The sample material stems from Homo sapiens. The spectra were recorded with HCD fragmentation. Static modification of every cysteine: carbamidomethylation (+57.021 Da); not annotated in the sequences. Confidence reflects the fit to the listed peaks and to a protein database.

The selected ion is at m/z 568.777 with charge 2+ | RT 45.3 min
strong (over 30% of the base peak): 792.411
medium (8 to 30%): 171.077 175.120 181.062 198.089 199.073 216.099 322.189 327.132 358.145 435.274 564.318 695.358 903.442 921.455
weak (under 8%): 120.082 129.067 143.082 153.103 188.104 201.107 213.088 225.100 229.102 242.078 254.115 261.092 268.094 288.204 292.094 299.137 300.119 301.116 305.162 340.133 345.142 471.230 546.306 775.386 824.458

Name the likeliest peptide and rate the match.
1) NTEPMEIFR (confidence 0.99)

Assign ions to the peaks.
120.082 is imm F; 175.120 is y1; 188.104 is a2; 198.089 is b2-H2O; 199.073 is b2-NH3; 201.107 is int PM-CO; 216.099 is b2; 229.102 is int PM; 261.092 is int ME; 305.162 is y2-NH3; 322.189 is y2; 327.132 is b3-H2O; 340.133 is int EPM-H2O; 345.142 is b3; 358.145 is int EPM; 435.274 is y3; 471.230 is int PMEI; 546.306 is y4-H2O; 564.318 is y4; 695.358 is y5; 775.386 is y6-NH3; 792.411 is y6; 903.442 is y7-H2O; 921.455 is y7

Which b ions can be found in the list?
b2 and b3.

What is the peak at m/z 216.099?
Identity of m/z 216.099: b2 - the first 2 residues (NT), charge 1+.

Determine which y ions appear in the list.
y1, y2, y3, y4, y5, y6 and y7.

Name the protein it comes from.
Signal transducer and activator of transcription 2 (STAT2, P52630), residues 799 to 807.